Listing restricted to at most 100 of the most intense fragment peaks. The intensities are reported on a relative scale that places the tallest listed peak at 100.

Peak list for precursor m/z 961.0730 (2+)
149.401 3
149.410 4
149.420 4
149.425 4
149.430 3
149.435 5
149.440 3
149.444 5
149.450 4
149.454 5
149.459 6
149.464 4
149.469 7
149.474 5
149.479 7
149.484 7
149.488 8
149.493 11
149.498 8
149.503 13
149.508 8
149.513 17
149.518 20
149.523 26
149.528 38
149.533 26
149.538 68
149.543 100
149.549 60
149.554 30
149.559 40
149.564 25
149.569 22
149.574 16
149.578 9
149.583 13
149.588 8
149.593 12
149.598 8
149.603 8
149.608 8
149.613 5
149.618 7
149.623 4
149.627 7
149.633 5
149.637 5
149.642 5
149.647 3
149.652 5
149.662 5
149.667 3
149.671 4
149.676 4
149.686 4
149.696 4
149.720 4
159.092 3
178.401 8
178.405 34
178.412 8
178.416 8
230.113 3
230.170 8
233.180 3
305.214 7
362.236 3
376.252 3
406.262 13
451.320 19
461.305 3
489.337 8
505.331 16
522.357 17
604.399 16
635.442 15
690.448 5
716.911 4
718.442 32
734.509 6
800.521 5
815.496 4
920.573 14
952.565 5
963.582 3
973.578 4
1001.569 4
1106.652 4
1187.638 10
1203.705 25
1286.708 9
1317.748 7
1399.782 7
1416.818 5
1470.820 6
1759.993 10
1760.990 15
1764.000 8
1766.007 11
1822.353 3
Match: (+304.21)-TVVNPWGEVLAK(+304.21)
Est. probability: 99%
Modified residues: a TMTpro tag on the N-terminus and a TMTpro tag on K12 | Calculated mass: 1920.1330 Da | Intensity explained: 22% | Bond coverage: 10 of 11 | Protein: Omega-amidase NIT2 (NIT2, Q9NQR4) | Location: 223-234 | Taxon: Homo sapiens
Peak labels:
immonium W 159.092
intact tag 305.214
b1 406.262
y1 451.320
b2 505.331
y2 522.357
b3 604.399
y3 635.442
a4 690.448
b4 718.442
y4 734.509
b5 815.496
y6 920.573
parent-NH3^2 952.565
a6 973.578
b6 1001.569
y7 1106.652
b8 1187.638
y8 1203.705
b9 1286.708
y9 1317.748
b10 1399.782
y10 1416.818
b11 1470.820

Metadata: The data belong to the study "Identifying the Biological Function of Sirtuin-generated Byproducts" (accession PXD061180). The biological material was derived from Homo sapiens. Recorded for this sample: strain: HCT116; material: cell lysate; extract: soluble fraction after 48-58 °C heat gradient; multiplexed treatments: water control, O-acetyl-ADP-ribose, ADP-ribose, nicotinamide, NAD, AMP (1 mM each). The proteins were cleaved with trypsin. Fragment spectra were generated by HCD and measured on Orbitrap Fusion Lumos.